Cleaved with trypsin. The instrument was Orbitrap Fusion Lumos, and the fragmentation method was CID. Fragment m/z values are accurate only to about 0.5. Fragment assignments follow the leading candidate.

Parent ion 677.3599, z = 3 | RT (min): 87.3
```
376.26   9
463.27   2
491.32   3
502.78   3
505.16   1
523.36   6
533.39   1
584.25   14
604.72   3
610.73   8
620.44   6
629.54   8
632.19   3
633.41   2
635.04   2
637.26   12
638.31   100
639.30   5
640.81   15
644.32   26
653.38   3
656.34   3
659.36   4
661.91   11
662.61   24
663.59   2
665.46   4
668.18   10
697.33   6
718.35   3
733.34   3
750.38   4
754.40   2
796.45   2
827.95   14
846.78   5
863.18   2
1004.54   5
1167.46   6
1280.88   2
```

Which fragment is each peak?
y1: 376.26
b6++: 502.78
y2: 523.36
b7++: 584.25
y3: 637.26
b8++: 640.81
b9++: 697.33
y4-NH3: 733.34
y4: 750.38
b10++: 754.40
b11++: 827.95
b6: 1004.54
b7: 1167.46

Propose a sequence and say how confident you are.
[Acetyl]-MDNK[TMT6plex]DEYLLNFK[TMT6plex]
Reliability: 0.99

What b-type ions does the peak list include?
b6, b7, b8, b9, b10 and b11.